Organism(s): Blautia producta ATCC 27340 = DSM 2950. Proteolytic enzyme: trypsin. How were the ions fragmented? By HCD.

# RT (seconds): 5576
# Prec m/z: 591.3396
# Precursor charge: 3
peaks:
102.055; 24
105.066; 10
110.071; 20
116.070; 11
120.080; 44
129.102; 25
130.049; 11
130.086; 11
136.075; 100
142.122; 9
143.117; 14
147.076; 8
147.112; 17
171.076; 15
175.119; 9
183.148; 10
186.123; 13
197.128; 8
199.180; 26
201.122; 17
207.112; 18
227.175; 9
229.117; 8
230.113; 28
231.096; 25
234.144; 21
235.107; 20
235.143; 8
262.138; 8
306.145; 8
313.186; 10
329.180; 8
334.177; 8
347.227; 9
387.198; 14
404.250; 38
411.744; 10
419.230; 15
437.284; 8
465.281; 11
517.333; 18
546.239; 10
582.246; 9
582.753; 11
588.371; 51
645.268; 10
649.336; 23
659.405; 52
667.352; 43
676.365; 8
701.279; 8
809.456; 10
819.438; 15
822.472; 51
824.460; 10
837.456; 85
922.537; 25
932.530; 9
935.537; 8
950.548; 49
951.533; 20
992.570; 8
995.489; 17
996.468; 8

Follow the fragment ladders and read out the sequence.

The neutral mass calculated from the precursor m/z 591.3396 and charge 3+ is 1770.997 Da.

y series, read from the C-terminus, beginning at water plus a proton (19.018):
y1 147.112: +128.094 = K
y2 234.144: +87.032 = S
y3 347.227: +113.083 = L/I
y4 404.250: +57.023 = G
y5 517.333: +113.083 = L/I
y6 588.371: +71.038 = A
y7 659.405: +71.034 = A
y8 822.472: +163.067 = Y
y10 992.570: +170.098 = a gap (could be A + V, or G + L/I, in either order)
Beyond the last y ion, up to the whole peptide (MH+): 779.43 = an unread stretch

We read the b series from the N-terminus, starting from a proton (1.007):
b(n) 667.352: +666.345 = an unread stretch
b(n) 837.456: +170.104 = a gap (could be A + V, or G + L/I, in either order)
b(n) 950.548: +113.092 = L/I

Given the precursor mass, the b ion at 667.352 and the y ion at 992.570 break bonds that are 113.09 apart: L/I
Given the precursor mass, the b ion at 837.456 and the y ion at 992.570 break bonds that are 57.01 apart: G

Putting the steps together: <666.345>LGLYAALGLSK. This is not a full sequence. Any L could be I.

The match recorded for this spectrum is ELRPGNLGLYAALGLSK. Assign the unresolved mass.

666.345 = ELRPGN (calculated 666.345)
Calculated mass 1770.999 Da; observed 1770.997 Da.

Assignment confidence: 0.99
Annotation: {"y1": 147.11, "y2": 234.14, "y3": 347.23, "y4": 404.25, "y5": 517.33, "y6": 588.37, "y7": 659.41, "y8": 822.47, "y8^2": 411.74, "y10": 992.57, "b6": 667.35, "b6^2": 334.18, "b8": 837.46, "b8^2": 419.23, "b9": 950.55, "y1-18": 129.10, "y1-17": 130.09, "b6-18": 649.34, "b8-18": 819.44, "b9-18": 932.53, "b13-17^2": 676.37, "a1": 102.06, "a8": 809.46, "internal LS": 201.12, "internal YA-28": 207.11, "internal YA": 235.11, "internal YAA": 306.15, "internal AALG": 313.19, "imm Y": 136.08}